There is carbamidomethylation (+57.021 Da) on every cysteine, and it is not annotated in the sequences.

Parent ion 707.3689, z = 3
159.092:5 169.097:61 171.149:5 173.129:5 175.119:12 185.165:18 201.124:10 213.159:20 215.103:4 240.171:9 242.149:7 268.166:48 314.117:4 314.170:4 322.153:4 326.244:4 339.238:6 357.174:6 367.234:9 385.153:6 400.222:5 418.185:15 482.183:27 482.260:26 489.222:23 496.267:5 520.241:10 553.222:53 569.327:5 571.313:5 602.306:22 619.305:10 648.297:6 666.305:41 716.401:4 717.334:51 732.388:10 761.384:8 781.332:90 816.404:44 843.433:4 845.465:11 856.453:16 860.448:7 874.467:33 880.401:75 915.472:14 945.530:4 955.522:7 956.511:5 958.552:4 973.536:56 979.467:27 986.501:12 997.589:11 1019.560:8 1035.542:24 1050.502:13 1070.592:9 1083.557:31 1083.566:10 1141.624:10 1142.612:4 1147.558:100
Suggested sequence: VLLQDFTGVPAVVDLACM[Oxidation]R (confidence 99%)
Mods: oxidation on M18 | Molecular formula: C93H154N24O28S2 | Monoisotopic mass: 2119.0806 Da | Precursor mass error: +2.0 ppm | Share of listed intensity explained: 84% | Bonds covered: 15 of 18 | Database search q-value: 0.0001 | Stretches of unproven order: V1-L2, Q4-D5, T7-G8
Peak identities:
y10: 1147.56
y6: 781.33
y7: 880.40
int PA: 169.10
b9: 973.54
y4: 553.22
y6-CH4SO: 717.33
int VPA: 268.17
y7-CH4SO: 816.40
y5: 666.31
b8: 874.47
y10-CH4SO: 1083.56
y3: 482.18
y8: 979.47
int PAVVD: 482.26
y4-CH4SO: 489.22
y5-CH4SO: 602.31
b2: 213.16
a2: 185.17
b8-H2O: 856.45
y3-CH4SO: 418.19
y8-CH4SO: 915.47
y9: 1050.50
y9-CH4SO: 986.50
y1: 175.12
b11: 1141.62
b10: 1070.59
int VPAV: 367.23
b9-H2O: 955.52
int LQ: 242.15
int LQD: 357.17
b9-NH3: 956.51
b5: 569.33
b3: 326.24
b6: 716.40
int VVD: 314.17
int VD: 215.10
y2: 322.15

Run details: Species sampled: Arabidopsis thaliana. Recorded for this sample: strain: Col-0; material: root; treatment: biotin 150 µM, 1 h; extract: streptavidin pull-down of biotinylated proteins. Digest: trypsin. Instrument for these spectra: Q Exactive HF. Charge deconvolution was applied to those fragments whose charge was readable.